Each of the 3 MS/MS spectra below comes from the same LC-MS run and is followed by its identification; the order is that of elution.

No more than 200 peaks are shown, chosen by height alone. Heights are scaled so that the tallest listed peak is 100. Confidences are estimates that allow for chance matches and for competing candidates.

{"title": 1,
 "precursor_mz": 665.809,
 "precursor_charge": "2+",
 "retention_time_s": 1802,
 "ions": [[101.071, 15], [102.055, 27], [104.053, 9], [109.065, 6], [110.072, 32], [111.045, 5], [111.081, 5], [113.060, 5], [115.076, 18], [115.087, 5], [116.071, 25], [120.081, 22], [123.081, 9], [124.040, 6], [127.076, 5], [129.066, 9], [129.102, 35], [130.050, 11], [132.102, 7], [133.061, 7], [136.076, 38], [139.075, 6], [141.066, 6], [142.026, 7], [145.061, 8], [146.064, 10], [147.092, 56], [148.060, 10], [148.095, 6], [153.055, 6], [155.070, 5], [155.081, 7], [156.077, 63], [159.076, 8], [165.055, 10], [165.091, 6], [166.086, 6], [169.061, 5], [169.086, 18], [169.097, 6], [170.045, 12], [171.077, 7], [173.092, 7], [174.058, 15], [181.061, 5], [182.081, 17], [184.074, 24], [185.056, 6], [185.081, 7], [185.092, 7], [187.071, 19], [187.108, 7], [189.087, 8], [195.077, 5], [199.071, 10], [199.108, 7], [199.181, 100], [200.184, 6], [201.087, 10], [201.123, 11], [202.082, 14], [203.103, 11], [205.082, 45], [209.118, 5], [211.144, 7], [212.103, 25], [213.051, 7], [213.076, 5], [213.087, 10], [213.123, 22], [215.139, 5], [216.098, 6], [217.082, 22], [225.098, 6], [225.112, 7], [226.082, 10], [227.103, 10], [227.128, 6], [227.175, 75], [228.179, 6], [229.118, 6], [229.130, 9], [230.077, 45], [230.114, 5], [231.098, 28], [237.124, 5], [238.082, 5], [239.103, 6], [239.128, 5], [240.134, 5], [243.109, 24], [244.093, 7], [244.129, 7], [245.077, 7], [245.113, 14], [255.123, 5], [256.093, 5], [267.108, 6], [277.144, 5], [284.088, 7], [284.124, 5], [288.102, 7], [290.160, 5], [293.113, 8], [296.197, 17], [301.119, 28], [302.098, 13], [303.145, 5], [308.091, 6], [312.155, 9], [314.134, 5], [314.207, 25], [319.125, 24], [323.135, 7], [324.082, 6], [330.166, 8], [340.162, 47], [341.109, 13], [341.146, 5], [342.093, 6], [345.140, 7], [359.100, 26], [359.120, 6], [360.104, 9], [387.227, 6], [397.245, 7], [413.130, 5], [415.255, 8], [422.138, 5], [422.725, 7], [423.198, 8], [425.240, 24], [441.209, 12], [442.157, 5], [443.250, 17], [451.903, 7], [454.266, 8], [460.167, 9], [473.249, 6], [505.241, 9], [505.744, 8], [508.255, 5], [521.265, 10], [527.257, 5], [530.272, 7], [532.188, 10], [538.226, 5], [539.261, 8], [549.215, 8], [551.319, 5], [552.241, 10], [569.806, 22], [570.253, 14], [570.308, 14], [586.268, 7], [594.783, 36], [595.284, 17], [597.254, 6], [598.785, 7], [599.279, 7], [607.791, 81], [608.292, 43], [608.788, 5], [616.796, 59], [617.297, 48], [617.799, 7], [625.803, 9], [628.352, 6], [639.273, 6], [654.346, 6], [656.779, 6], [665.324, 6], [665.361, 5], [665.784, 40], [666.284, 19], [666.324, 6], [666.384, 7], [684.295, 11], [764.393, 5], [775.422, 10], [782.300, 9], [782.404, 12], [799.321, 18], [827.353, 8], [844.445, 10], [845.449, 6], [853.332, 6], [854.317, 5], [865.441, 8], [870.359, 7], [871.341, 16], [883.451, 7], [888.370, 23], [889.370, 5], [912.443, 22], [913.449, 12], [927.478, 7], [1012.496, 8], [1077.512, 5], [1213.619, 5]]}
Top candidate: LLSEPNQTENDA
Certainty: 99%
Molecular formula: C54H87N15O24 | Monoisotopic mass: 1329.6048 Da | Taxon: Mus musculus
Identified fragments:
a2 199.181
b2 227.175
internal PNQ 340.162
y2 205.082
imm E 102.055
b3 314.207
b4-H2O 425.240
y3 319.125
y8 888.370
y2-H2O 187.071
b3-H2O 296.197
b4 443.250
y8-NH3 871.341
imm Q 101.071
internal PNQTE 570.253
internal END-H2O 341.109
y3-NH3 302.098
b7 782.404
internal PNQT 441.209
internal PNQTEN 684.295
y5-NH3 532.188
internal TEND 460.167
internal LSE-H2O 312.155
internal LSE 330.166
a4 415.255
y5 549.215
b8-H2O 865.441
b9 1012.496
internal EPN-H2O 323.135
y8-H2O 870.359
b8 883.451
internal TEN 345.140
b2 isotope 228.179
a2 isotope 200.184
b6 654.346
internal END 359.120
y8 isotope 889.370
internal SEP 314.134
b7-H2O 764.393
internal EPN 341.146

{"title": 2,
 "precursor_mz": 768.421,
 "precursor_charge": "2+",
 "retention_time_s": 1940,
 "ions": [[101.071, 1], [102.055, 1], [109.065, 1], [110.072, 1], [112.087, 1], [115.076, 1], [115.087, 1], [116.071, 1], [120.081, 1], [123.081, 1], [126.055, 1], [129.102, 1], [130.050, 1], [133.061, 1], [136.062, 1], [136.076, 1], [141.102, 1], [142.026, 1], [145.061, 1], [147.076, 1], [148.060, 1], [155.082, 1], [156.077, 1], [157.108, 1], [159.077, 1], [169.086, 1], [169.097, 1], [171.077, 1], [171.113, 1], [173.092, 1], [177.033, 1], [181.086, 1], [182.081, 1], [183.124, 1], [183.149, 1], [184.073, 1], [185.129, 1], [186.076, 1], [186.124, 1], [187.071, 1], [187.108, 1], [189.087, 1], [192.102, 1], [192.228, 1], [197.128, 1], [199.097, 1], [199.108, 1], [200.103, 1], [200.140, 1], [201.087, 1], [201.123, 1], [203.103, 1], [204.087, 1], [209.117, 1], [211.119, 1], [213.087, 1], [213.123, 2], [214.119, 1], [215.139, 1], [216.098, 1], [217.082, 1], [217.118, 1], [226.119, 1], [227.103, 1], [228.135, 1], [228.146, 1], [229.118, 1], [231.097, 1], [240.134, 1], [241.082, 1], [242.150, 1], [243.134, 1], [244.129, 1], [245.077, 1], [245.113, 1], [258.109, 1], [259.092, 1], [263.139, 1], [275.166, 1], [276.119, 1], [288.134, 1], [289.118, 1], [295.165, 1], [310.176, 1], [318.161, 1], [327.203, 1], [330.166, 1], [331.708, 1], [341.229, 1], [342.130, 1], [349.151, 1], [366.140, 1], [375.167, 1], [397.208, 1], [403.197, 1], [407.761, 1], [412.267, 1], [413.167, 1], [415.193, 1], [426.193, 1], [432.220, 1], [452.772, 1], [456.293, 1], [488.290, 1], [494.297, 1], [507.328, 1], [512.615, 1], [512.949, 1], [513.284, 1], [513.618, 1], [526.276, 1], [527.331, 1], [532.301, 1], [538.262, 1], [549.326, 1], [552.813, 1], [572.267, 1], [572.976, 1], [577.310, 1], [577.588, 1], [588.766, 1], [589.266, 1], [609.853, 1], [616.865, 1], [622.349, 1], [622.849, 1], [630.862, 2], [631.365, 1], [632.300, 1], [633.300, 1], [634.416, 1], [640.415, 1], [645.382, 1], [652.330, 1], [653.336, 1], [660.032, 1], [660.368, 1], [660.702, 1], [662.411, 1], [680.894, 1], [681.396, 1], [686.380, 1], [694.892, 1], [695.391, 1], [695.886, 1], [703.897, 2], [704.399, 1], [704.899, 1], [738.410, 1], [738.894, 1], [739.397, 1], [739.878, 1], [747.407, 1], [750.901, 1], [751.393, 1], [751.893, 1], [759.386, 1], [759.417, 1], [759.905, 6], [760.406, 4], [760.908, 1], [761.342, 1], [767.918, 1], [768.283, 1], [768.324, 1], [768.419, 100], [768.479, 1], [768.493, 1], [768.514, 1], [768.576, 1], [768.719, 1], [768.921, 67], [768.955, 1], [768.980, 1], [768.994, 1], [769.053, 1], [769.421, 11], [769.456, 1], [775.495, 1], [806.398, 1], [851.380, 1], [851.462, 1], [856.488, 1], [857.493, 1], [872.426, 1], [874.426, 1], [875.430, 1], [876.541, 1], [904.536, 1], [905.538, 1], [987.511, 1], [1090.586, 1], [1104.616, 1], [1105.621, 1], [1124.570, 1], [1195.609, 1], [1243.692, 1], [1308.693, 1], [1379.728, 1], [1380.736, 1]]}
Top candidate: RALAHLLEAERQE
Certainty: 99%
Molecular formula: C65H110N22O21 | Monoisotopic mass: 1534.8216 Da | Taxon: Mus musculus
Identified fragments:
precursor^2 768.419
precursor-NH3^2 759.905
precursor-NH3^2 isotope 760.406
b11^2 630.862
y5 632.300
y3 432.220
b11^2 isotope 631.365
b8 904.536
imm H 110.072
precursor-NH3^2 2nd isotope 760.908
precursor-H2O^2 759.417
b12^2 694.892
b12^2 isotope 695.391
y7 874.426
b10 1104.616
imm E 102.055
b5 549.326
b8^2 452.772
y2-H2O 258.109
b11-NH3^2 622.349
imm Q 101.071
y8 987.511
b10 isotope 1105.621
y2-NH3 259.092
b4 412.267
y1-H2O 130.050
internal LE-CO 215.139
b8 isotope 905.538
b7 775.495
y9 1124.570
y6 761.342
b6 662.411
b6^2 331.708
y12 1379.728
b2-NH3 211.119
imm R-NH3 112.087
internal EA-CO 173.092
y3-NH3 415.193
b10^2 552.813
y12 isotope 1380.736
b9^2 488.290
b12-NH3^2 686.380
b2 228.146
y1 148.060
b5-NH3 532.301
y11 1308.693
internal LE 243.134
y2 276.119
y10 1195.609
b3 341.229
a6 634.416
y7 isotope 875.430
a8 876.541
y5 isotope 633.300
b11-NH3 1243.692
b11-NH3^2 isotope 622.849
internal EA 201.087
b6-NH3 645.382
internal AL 185.129

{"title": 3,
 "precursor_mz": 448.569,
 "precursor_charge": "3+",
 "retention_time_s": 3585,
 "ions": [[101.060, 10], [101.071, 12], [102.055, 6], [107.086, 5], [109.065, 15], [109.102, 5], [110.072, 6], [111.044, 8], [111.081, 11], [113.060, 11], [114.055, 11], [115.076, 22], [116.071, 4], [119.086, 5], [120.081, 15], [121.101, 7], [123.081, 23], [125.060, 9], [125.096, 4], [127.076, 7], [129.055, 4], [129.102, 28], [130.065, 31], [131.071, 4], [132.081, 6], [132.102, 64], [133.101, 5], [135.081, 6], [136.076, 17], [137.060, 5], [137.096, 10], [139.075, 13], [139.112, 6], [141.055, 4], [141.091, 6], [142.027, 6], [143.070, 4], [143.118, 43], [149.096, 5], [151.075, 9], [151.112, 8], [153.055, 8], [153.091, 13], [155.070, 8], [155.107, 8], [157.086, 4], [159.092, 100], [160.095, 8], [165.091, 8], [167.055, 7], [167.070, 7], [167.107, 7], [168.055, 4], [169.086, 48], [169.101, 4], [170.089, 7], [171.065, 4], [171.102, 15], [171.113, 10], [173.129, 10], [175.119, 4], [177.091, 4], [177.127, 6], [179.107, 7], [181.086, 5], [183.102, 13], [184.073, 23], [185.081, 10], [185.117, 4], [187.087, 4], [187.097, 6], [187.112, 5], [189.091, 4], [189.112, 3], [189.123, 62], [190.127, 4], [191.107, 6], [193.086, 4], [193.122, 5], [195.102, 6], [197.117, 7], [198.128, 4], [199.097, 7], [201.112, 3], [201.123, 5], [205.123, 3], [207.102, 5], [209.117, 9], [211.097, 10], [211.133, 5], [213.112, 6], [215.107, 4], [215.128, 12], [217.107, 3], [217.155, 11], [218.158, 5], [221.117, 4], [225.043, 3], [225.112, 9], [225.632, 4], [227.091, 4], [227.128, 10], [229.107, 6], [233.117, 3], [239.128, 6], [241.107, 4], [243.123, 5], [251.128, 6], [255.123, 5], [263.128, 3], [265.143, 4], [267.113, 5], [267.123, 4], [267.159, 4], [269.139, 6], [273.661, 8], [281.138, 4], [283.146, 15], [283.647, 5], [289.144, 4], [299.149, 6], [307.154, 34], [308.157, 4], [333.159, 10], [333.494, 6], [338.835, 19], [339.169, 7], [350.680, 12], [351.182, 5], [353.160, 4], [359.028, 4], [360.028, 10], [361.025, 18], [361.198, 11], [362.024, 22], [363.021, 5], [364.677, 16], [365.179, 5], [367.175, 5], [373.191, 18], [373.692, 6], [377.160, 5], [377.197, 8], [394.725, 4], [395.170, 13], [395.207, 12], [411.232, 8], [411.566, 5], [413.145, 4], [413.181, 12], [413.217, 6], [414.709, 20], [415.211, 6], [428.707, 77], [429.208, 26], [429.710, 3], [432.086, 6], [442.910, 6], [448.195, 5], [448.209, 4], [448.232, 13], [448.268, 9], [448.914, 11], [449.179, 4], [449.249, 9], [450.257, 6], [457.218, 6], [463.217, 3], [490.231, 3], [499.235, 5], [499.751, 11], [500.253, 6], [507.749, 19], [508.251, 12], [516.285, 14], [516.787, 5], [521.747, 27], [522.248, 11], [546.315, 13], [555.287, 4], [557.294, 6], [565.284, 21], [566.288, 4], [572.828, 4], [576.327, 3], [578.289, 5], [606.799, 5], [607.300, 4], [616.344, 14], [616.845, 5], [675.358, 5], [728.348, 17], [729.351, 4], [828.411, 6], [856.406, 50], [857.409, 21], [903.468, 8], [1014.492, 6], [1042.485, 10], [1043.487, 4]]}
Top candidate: RVGHDYQWIGL
Certainty: 99%
Molecular formula: C62H90N18O16 | Monoisotopic mass: 1342.6782 Da | Taxon: Mus musculus
Identified fragments:
imm W 159.092
b7^2 428.707
y1 132.102
y2 189.123
b7 856.406
b8^2 521.747
b7^2 isotope 429.208
b7 isotope 857.409
b5 565.284
imm Y 136.076
b6 728.348
b6^2 364.677
b2-NH3^2 120.081
b5^2 283.146
y5 616.344
imm Q 101.071
b8^2 isotope 522.248
y2-H2O 171.113
b8 1042.485
imm W isotope 160.095
imm H 110.072
a8 1014.492
a7 828.411
b6^2 isotope 365.179
b10^2 606.799
b9^2 578.289
b5^2 isotope 283.647
b4^2 225.632
b5 isotope 566.288
b8 isotope 1043.487
b6 isotope 729.351
b10^2 isotope 607.300
y2 isotope 190.127
b7^2 2nd isotope 429.710

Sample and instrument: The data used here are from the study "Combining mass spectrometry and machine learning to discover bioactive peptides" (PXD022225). Source organism: Mus musculus. Sample details: material: brain; strain: C57BL/KS; genotype: Lepr db/+; health: lean control; time: age 15 weeks. No protease was used to prepare these peptides. Fragment ions were generated by HCD.